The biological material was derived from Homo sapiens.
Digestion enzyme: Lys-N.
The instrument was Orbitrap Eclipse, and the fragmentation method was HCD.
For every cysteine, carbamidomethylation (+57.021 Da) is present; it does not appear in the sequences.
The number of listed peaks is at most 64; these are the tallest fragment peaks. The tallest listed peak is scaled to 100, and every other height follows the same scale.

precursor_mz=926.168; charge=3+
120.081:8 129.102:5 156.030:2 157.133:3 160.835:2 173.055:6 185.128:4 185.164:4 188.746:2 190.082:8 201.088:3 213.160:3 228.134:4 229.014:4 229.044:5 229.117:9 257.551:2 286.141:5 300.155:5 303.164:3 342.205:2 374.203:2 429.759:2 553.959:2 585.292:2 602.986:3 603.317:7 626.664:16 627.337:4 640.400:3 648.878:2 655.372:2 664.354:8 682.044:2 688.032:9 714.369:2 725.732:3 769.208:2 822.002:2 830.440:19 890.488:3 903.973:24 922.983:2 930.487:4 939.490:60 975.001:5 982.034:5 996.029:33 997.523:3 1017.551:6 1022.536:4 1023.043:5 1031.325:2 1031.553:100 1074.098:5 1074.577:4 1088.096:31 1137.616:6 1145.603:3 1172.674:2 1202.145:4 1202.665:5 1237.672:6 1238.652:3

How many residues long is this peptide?
27 amino acid residues.

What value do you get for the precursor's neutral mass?
From (m/z − 1.00728) × 3 we get 2775.482 Da.

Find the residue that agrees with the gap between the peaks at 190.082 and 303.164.
Observed difference: 113.082. Matching residue: leucine or isoleucine (L/I). Residue mass: 113.084.

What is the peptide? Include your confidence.
#1 KDGLILTSRGPGTSFEFALAIVEALNG (0.99)

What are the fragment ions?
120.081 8 imm(F)
129.102 5 none
156.030 2 none
157.133 3 int. AL-CO
160.835 2 none
173.055 6 y2-NH3
185.128 4 int. AL
185.164 4 int. IV-CO
188.746 2 none
190.082 8 y2
201.088 3 int. EA
213.160 3 int. IV
228.134 4 int. LN
229.014 4 none
229.044 5 none
229.117 9 int. VE
257.551 2 none
286.141 5 y3-NH3
300.155 5 int. VEA
303.164 3 y3
342.205 2 none
374.203 2 y4
429.759 2 none
553.959 2 none
585.292 2 y6-NH3
602.986 3 none
603.317 7 none
626.664 16 none
627.337 4 none
640.400 3 b6
648.878 2 b13++
655.372 2 none
664.354 8 none
682.044 2 none
688.032 9 none
714.369 2 none
725.732 3 none
769.208 2 none
822.002 2 none
830.440 19 b16++
890.488 3 none
903.973 24 b17++
922.983 2 none
930.487 4 b18-H2O++
939.490 60 b18++
975.001 5 y19++
982.034 5 none
996.029 33 b19++
997.523 3 none
1017.551 6 none
1022.536 4 b20-H2O++
1023.043 5 b20-NH3++
1031.325 2 none
1031.553 100 b20++
1074.098 5 none
1074.577 4 none
1088.096 31 b21++
1137.616 6 b22++
1145.603 3 none
1172.674 2 none
1202.145 4 b23++
1202.665 5 none
1237.672 6 b24++
1238.652 3 y24++

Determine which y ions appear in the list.
y2, y3, y4, y19 and y24.

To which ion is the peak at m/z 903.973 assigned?
The ion b17++ gives the peak at m/z 903.973; it corresponds to the first 17 residues (KDGLILTSRGPGTSFEF), charge 2+.

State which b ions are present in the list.
b6, b13, b16, b17, b18, b19, b20, b21, b22, b23 and b24.